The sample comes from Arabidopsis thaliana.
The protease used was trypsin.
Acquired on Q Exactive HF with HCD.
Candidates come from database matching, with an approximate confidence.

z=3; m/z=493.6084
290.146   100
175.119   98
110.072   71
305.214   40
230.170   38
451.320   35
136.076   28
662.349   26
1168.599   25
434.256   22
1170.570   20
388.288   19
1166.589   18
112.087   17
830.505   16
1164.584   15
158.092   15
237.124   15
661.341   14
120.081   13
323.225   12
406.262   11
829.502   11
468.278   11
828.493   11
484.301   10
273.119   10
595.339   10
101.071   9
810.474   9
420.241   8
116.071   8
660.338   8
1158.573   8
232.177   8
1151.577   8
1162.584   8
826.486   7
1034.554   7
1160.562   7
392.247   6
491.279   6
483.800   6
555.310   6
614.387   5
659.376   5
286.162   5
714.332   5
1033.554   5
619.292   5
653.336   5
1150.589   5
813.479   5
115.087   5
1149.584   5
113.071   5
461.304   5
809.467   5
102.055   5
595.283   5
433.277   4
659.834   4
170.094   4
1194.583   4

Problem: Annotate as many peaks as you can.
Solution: 112.087 -> immonium R-NH3, 136.076 -> immonium Y, 158.092 -> y1-NH3, 175.119 -> y1, 273.119 -> y2-NH3, 290.146 -> y2, 305.214 -> tag ion, 468.278 -> b1, 555.310 -> b2, 595.339 -> b5++

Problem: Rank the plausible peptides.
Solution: (+304.21)-YSSK(+304.21)DDR, 95%

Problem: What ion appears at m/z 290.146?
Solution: You are looking at y2 at m/z 290.146, which corresponds to the last 2 residues (DR), charge 1+.

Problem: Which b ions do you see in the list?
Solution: b1, b2 and b5.

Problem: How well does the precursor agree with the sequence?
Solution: The calculated m/z is 493.6080, so the error is +0.8 ppm.

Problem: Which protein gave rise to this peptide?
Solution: Glycine-rich RNA-binding protein RZ1A (RZ1A, Q9LIN3), residues 152 to 158; number of other genes with the same peptide: 1.